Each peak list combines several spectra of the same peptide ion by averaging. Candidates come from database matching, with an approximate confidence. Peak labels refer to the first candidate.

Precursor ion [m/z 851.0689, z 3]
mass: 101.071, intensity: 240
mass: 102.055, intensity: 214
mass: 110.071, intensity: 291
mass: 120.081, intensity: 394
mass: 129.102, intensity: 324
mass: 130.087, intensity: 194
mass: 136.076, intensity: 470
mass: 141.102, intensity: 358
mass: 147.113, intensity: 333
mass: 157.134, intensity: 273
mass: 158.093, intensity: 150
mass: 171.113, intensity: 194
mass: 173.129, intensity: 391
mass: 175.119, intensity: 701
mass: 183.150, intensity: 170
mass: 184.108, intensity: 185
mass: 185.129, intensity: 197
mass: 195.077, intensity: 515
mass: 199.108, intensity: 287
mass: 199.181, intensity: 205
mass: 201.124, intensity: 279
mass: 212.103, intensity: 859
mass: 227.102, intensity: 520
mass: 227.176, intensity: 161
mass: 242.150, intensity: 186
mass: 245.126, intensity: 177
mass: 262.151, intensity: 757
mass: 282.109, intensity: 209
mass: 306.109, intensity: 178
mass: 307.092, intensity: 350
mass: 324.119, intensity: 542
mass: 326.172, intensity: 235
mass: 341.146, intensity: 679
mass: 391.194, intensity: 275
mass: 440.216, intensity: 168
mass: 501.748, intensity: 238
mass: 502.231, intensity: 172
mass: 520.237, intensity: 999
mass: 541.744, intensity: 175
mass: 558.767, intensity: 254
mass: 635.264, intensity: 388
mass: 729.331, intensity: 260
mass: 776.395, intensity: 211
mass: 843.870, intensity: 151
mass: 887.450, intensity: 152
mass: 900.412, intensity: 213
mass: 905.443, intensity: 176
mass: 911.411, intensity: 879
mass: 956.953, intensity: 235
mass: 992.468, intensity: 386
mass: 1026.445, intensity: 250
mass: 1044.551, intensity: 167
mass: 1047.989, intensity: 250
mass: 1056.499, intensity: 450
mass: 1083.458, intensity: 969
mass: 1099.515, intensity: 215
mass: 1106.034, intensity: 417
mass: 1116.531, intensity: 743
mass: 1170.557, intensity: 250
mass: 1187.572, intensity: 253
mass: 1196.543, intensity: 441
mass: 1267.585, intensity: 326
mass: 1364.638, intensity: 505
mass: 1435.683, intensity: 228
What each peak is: 175.119 is y1+ +R, 262.151 is y2+ +S, 391.194 is y3+ +E, 520.237 is y4+ +E, 635.264 is y5+ +D, 911.411 is y7+ +YL, 1026.445 is y8+ +D, 1083.458 is y9+ +G, 1196.543 is y10+ +L, 1267.585 is y11+ +A, 1364.638 is y12+ +P, 1435.683 is y13+ +A, 843.870 is y15++ +ND[Cation:Na], 900.412 is y16++ +L, 956.953 is y17++ +L, 992.468 is y18++ +A, 1056.499 is y19++ +Q, 1106.034 is y20++ +V, 1170.557 is y21++ +E, 212.103 is b2+ +NP, 341.146 is b3+ +E, 440.216 is b4+ +V, 1116.531 is b10+, 1187.572 is b11+ +A, 158.093 is y1-NH3+, 245.126 is y2-NH3+, 502.231 is y4-H2O+, 1047.989 is y19-NH3++, 195.077 is b2-NH3+, 324.119 is b3-NH3+, 1099.515 is b10-NH3+, 184.108 is a2+, 157.134 is int(AL-CO), 171.113 is int(LG), 185.129 is int(AL), 199.108 is int(PE-CO), 199.181 is int(LL-CO), 227.102 is int(PE), 227.176 is int(LL), 242.150 is int(ALG), 306.109 is int(D[Cation:Na]AP), 326.172 is int(PEV), 101.071 is imm(Q), 102.055 is imm(E), 136.076 is imm(Y)
Rank 1: NPEVQALLNDAPALGDYLDEESR plus a sodium ion in place of a proton (+21.982 Da), site not determined - high, 99%
Taxon: Escherichia coli

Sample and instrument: Organism of origin: Escherichia coli. Tandem mass spectra were obtained by HCD.